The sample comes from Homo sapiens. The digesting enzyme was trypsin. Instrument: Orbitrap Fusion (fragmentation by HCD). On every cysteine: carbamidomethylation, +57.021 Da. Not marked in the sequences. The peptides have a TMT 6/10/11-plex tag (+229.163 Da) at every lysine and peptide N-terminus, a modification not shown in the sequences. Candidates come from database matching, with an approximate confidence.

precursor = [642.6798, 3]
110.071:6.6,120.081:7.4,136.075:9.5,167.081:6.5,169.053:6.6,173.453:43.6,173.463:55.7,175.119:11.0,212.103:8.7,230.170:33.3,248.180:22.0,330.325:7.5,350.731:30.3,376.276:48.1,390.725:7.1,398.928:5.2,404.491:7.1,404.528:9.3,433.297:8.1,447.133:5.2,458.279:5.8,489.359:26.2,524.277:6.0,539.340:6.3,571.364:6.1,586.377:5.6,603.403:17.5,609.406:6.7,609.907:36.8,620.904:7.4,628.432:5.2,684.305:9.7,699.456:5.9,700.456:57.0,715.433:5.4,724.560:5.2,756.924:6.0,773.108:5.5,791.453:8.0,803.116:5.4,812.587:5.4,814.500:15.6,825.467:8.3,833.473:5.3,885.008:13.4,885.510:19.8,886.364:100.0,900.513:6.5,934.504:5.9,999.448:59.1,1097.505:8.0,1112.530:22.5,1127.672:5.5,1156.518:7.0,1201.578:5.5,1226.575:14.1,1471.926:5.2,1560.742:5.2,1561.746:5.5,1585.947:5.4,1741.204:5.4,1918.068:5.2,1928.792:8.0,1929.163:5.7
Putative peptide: MYCSDLLNPNLK
Est. probability: 99%
Modifications: only the fixed ones | Molecular formula: C79[13C]8H142N18[15N]2O24S2 | Precursor error: +1.0 ppm | Share of listed intensity explained: 50% | Protein's organism: Homo sapiens | Observed mass: 1925.018 Da | Residues the ladder does not order: M1-Y2, S4-D5
Fragment matches:
376.276	y1
489.359	y2
603.403	y3
700.456	y4
350.731	y4(2+)
814.500	y5
524.277	b2
684.305	b3
886.364	b5
999.448	b6
1112.530	b7
1226.575	b8
586.377	y3-NH3
212.103	internal NP
136.075	imm Y
230.170	tag ion